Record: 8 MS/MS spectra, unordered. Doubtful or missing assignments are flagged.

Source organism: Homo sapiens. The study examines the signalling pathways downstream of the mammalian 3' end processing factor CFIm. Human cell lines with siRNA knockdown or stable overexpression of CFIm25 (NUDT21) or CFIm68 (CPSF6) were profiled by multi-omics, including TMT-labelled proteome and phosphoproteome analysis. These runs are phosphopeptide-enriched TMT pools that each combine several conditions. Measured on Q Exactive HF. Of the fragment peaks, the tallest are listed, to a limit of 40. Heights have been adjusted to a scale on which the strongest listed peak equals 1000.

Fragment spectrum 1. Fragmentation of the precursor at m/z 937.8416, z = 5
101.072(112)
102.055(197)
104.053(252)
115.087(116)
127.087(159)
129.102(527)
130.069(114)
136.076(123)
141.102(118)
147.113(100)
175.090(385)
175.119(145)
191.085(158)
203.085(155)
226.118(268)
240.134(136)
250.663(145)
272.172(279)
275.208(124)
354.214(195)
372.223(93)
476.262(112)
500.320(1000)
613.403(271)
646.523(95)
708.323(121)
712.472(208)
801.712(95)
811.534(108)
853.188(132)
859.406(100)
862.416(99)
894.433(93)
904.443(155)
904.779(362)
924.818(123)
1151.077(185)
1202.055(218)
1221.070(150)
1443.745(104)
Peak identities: no ion series assigned
Top candidate: no confident match

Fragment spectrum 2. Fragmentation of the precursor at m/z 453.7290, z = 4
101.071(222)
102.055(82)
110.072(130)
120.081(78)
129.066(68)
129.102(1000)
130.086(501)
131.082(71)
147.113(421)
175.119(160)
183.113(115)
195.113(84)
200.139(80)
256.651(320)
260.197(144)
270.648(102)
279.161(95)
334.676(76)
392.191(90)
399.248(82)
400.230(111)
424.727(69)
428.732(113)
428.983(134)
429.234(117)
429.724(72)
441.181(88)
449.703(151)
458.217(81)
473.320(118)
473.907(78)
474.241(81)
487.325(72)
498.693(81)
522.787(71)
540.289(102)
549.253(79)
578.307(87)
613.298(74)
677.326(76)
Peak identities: no ion series assigned
Top candidate: no reliable match

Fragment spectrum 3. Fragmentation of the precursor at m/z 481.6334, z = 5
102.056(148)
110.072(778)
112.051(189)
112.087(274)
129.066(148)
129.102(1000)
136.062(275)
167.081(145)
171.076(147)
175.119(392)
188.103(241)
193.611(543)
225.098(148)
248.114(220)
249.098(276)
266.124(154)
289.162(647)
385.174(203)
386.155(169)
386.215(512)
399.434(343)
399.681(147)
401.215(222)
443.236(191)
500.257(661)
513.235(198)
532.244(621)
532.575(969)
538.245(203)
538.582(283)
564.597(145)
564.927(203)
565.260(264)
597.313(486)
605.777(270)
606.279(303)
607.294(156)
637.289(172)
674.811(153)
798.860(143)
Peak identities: no ion series assigned
Top candidate: unidentified

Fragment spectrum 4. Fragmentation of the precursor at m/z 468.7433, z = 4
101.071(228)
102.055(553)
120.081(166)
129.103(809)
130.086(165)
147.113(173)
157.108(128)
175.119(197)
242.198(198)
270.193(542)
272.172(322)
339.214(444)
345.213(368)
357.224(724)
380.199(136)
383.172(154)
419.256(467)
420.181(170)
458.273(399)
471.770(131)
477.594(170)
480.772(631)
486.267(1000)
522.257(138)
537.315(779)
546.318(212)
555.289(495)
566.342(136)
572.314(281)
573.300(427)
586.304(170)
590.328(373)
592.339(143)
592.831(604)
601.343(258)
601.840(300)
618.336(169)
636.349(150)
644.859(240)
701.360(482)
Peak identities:
- y1 +K, 147.113
- y3 +PT, 345.213
- y9²⁺, 586.304
- b2 +RL, 270.193
- b3 +S, 357.224
- b4 +E, 486.267
- b5 +S, 573.300
- b6 +Q, 701.360
- y1-H2O, 129.103
- y1-NH3, 130.086
- y8-H3PO4²⁺, 480.772
- y9-H3PO4²⁺, 537.315
- y10-H3PO4²⁺, 601.343
- y11-H3PO4²⁺, 644.859
- b3-H2O, 339.214
- b5-H2O, 555.289
- a2, 242.198
- a4, 458.273
- imm. Q, 101.071
- imm. E, 102.055
- imm. F, 120.081
- y10-H3PO4²⁺ M+1, 601.840
Top candidate: RLSESQLSFRRS[Phospho]PTK
Chance of being right: 75%
Other candidates: RLSESQLS[Phospho]FRRSPTK - 15%
Organism: Homo sapiens

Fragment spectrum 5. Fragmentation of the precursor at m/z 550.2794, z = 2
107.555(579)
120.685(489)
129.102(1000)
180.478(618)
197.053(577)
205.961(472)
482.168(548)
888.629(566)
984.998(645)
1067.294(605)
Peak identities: no ion series assigned
Top candidate: no peptide assigned

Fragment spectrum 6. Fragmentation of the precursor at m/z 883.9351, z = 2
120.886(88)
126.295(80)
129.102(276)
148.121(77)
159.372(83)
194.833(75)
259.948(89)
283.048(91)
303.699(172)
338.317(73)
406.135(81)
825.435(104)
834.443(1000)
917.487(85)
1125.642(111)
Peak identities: no ion series assigned
Top candidate: no reliable match

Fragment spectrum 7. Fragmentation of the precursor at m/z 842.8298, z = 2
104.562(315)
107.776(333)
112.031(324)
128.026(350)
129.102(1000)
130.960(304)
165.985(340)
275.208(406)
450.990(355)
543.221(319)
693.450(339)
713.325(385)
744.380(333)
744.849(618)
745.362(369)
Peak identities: no ion series assigned
Top candidate: not identified

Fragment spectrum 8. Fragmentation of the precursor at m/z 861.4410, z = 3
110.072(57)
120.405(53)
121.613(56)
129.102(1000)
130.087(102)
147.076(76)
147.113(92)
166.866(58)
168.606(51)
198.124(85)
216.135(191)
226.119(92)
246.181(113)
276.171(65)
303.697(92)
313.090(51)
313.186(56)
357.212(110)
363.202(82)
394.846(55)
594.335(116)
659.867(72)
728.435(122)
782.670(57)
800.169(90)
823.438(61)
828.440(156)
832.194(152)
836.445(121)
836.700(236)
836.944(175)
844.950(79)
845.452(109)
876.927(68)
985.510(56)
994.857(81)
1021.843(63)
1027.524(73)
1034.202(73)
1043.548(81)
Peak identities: no ion series assigned
Top candidate: no confident match